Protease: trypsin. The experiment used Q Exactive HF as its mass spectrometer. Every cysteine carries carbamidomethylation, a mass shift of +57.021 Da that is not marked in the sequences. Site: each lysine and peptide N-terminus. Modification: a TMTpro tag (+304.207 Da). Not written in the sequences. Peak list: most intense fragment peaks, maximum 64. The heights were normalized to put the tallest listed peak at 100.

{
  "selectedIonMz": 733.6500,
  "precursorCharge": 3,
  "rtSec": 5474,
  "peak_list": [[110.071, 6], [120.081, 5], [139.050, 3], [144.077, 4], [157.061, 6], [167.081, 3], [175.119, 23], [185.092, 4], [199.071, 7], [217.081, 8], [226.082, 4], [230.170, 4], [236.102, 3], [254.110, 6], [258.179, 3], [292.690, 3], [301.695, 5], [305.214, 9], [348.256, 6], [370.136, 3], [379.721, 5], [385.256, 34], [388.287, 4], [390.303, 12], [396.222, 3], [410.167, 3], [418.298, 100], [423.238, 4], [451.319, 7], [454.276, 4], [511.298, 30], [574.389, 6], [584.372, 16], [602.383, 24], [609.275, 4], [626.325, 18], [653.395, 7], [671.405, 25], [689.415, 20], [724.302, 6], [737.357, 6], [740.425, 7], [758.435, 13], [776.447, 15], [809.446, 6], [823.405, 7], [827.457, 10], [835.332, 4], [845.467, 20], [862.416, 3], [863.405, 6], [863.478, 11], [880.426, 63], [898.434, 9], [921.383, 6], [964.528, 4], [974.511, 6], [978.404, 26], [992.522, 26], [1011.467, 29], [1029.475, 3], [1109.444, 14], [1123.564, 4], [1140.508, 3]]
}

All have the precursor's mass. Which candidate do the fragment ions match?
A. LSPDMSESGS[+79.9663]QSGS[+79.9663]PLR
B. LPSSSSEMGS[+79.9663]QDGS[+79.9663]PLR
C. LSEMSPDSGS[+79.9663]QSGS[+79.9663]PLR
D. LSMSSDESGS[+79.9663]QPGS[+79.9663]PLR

B; LPSSSSEMGS[+79.9663]QDGS[+79.9663]PLR. Per candidate, the matched b and y ions number 5 for A, 11 for B, 4 for C and 4 for D.

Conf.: 99%
Fragment assignments: int. PS-H2O at 167.08, y1 at 175.12, int. PS at 185.09, int. SE-H2O at 199.07, int. SE at 217.08, tag ion at 305.21, y3 at 385.26, a1 at 390.30, b1 at 418.30, y4-H3PO4 at 454.28, y5-H3PO4 at 511.30, a3 at 574.39, b3-H2O at 584.37, b3 at 602.38, y5 at 609.28, y6-H3PO4 at 626.33, b4-H2O at 671.41, b4 at 689.42, y6 at 724.30, b5-H2O at 758.44, b5 at 776.45, y7-NH3 at 835.33, b6-H2O at 845.47, b6 at 863.48, y8-H3PO4 at 921.38, a7 at 964.53, b7-H2O at 974.51, y9-H3PO4 at 978.40, b7 at 992.52, y10-H3PO4 at 1109.44, b8 at 1123.56